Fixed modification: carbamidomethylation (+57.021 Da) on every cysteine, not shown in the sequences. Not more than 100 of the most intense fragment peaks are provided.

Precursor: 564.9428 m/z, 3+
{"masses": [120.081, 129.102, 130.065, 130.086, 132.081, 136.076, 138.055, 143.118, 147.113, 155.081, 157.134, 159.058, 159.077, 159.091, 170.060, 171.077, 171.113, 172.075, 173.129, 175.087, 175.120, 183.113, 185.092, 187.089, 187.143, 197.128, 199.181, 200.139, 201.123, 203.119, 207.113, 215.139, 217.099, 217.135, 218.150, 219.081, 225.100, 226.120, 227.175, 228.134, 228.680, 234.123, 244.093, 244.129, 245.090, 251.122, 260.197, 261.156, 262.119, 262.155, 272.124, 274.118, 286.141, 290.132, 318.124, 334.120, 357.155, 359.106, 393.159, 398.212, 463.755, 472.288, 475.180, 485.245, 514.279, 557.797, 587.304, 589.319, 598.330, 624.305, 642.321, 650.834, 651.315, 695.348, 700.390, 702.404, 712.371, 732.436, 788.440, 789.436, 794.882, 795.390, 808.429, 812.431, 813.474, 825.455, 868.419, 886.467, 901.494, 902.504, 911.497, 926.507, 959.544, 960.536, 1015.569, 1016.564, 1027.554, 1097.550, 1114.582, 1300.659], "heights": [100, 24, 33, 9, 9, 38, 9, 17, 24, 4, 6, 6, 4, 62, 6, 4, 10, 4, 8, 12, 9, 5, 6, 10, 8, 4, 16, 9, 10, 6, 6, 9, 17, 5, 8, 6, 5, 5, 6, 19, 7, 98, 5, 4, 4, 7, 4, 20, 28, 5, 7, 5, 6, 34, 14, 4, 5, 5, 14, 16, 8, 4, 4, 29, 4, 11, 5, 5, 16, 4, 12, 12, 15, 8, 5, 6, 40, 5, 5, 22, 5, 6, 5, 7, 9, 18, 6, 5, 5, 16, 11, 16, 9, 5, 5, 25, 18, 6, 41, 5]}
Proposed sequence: NFMWSTTLNLSHNK (firm)
Modified residues: none; Calculated monoisotopic mass: 1691.8090 Da; Mass error: -1.4 ppm; Explained intensity: 61%; Bonds covered: 12 of 13; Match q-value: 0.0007
Interpreted peaks: immonium F (120.081), y1-H2O (129.102), y1-NH3 (130.086), y1 (147.113), immonium W (159.091), internal LS-CO (173.129), internal LS-H2O (183.113), internal TL-CO (187.143), internal TL-H2O (197.128), internal LN-CO (200.139), internal LS (201.123), internal TL (215.139), internal SH (225.100), internal LN (228.134), a2 (234.123), y2-NH3 (244.129), b2-NH3 (245.090), y2 (261.156), b2 (262.119), internal STT-H2O (272.124), internal WS (274.118), internal STT (290.132), internal MW (318.124), b3 (393.159), y3 (398.212), y8++ (463.755), y4 (485.245), y9++ (514.279), y10++ (557.797), y5 (598.330), y11-NH3++ (642.321), y11++ (650.834), y6-NH3 (695.348), y6 (712.371), y7-NH3 (808.429), y7 (825.455), y8 (926.507), y9 (1027.554), y10-NH3 (1097.550), y10 (1114.582), y11 (1300.659)

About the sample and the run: Digestion was done with trypsin. Fragmentation: HCD; instrument: Q Exactive HF.